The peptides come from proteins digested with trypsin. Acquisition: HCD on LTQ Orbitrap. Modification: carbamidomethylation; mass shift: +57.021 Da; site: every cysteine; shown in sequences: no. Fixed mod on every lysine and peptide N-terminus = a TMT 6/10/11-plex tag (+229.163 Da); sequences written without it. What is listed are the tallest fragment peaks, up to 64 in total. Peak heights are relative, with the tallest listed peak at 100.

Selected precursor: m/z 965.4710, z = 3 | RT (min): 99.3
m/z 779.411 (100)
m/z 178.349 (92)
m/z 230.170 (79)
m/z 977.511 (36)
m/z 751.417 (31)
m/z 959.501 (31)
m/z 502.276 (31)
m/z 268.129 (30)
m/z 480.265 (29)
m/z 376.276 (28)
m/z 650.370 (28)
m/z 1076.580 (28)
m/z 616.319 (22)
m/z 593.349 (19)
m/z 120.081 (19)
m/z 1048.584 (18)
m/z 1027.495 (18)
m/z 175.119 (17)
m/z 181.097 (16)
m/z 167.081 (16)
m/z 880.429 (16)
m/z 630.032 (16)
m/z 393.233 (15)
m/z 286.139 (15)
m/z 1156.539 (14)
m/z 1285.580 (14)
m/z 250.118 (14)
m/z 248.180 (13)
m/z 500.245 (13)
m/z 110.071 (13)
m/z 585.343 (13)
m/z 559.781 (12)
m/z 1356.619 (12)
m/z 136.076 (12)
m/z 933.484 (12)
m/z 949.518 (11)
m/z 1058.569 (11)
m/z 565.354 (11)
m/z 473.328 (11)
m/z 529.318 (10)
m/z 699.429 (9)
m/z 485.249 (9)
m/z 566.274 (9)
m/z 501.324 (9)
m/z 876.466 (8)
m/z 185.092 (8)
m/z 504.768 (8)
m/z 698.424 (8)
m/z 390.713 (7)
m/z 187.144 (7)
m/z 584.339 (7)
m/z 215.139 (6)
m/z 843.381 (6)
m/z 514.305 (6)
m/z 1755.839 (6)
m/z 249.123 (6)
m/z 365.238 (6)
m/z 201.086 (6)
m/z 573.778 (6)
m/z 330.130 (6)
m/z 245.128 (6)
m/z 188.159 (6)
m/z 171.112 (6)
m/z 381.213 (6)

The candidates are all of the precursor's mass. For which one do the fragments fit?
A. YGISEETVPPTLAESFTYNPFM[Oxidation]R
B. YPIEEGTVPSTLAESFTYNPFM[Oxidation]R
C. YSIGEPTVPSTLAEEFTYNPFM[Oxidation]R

Best fit: C

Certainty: very high
Fragment assignments: y_1 = 175.119, y_4 = 566.274, y_6 = 843.381, b_1 = 393.233, b_2 = 480.265, b_3 = 593.349, b_4 = 650.370, b_5 = 779.411, b_6 = 876.466, b_7 = 977.511, b_8 = 1076.580, y_4-64 = 502.276, y_5-64 = 616.319, y_7-64 = 880.429, y_8-64 = 1027.495, y_9-64 = 1156.539, y_10-64 = 1285.580, y_11-64 = 1356.619, b_7-18 = 959.501, b_8-18 = 1058.569, a_1 = 365.238, a_3 = 565.354, a_5 = 751.417, a_7 = 949.518, a_8 = 1048.584, internal PST-18 = 268.129, internal PST = 286.139, internal AEE = 330.130, immonium F = 120.081, immonium Y = 136.076, cleaved tag = 230.170